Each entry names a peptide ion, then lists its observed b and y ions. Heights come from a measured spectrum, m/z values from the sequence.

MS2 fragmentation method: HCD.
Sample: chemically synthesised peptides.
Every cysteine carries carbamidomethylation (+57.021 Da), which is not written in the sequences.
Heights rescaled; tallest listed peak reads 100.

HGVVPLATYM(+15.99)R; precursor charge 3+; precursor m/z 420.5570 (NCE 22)
175.119 2 y_1
195.088 2 b_2
243.112 2 y_3++
245.642 53 b_5++
293.636 12 y_4++
294.156 3 b_3
302.184 4 b_6++
322.154 6 y_2
329.155 5 y_5++
337.703 4 b_7++
388.227 3 b_8++
393.224 100 b_4
434.223 5 y_7++
485.218 20 y_3
490.277 5 b_5
586.265 41 y_4
603.361 39 b_6
657.302 44 y_5
674.398 12 b_7
770.387 4 y_6
775.446 1 b_8

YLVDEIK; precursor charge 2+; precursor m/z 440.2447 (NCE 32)
147.113 41 y_1
260.197 39 y_2
277.155 19 b_2
389.239 12 y_3
504.266 30 y_4
603.335 100 y_5
620.293 4 b_5
716.419 39 y_6

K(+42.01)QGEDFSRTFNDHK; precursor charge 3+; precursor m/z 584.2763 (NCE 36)
147.113 33 y_1
284.172 89 y_2
299.171 39 b_2
356.193 4 b_3
399.199 3 y_3
513.242 3 y_4
576.283 22 y_9++
633.797 12 y_10++
698.318 6 y_11++
726.829 100 y_12++
761.358 6 y_6
790.858 15 y_13++
1004.491 6 y_8
1266.586 2 y_10
1467.650 7 b_12

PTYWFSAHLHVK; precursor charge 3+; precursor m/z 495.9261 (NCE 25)
147.113 24 y_1
199.108 27 b_2
246.181 9 y_2
317.195 10 y_5++
352.714 3 y_6++
362.171 3 b_3
383.240 10 y_3
396.230 3 y_7++
469.764 12 y_8++
548.250 2 b_4
562.804 39 y_9++
620.799 20 b_10++
633.383 18 y_5
644.335 100 y_10++
670.333 7 b_11++
694.859 72 y_11++
704.420 11 y_6
791.452 18 y_7
938.521 27 y_8
1103.531 2 b_9
1124.600 8 y_9

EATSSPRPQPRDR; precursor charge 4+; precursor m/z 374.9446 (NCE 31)
175.119 37 y_1
336.183 2 y_5++
341.193 19 y_8+++
370.204 31 y_9+++
384.709 10 y_6++
399.215 85 y_10+++
432.897 100 y_11+++
456.576 12 y_12+++
462.760 2 y_7++
554.802 6 y_9++
598.318 4 y_10++

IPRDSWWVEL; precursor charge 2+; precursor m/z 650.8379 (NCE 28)
132.102 11 y_1
261.145 18 y_2
360.213 8 y_3
367.245 1 b_3
471.235 27 b_7++
482.272 2 b_4
520.769 12 b_8++
546.292 2 y_4
569.304 3 b_5
585.291 11 b_9++
755.383 28 b_6
941.463 100 b_7
1040.531 100 b_8
1090.532 2 y_8
1169.574 18 b_9
1187.584 7 y_9

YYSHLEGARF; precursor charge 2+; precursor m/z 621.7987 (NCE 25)
166.086 17 y_1
327.134 18 b_2
414.166 6 b_3
415.219 42 y_7++
450.246 21 y_4
458.735 100 y_8++
539.259 16 b_9++
540.267 29 y_9++
551.225 11 b_4
579.289 42 y_5
664.309 17 b_5
692.373 54 y_6
793.352 11 b_6
829.432 26 y_7
916.464 66 y_8
1079.527 5 y_9

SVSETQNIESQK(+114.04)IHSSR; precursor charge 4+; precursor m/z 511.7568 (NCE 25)
187.108 46 b_2
243.625 2 y_4++
262.151 2 y_2
274.140 3 b_3
300.167 1 y_5++
349.183 8 y_3
352.856 1 y_8+++
403.182 2 b_4
421.236 4 y_6++
433.565 2 y_10+++
471.580 1 y_11+++
485.265 4 y_7++
486.242 14 y_4
504.230 3 b_5
514.266 4 y_12+++
528.781 38 y_8++
547.948 41 y_13+++
590.962 5 y_14+++
593.302 100 y_9++
594.959 2 b_15+++
599.326 6 y_5
619.973 98 y_15+++
632.289 4 b_6
649.844 34 y_10++
706.866 54 y_11++
746.332 11 b_7
770.895 17 y_12++
821.419 73 y_13++
841.464 2 y_6
885.940 1 y_14++
1056.554 2 y_8
1185.597 1 y_9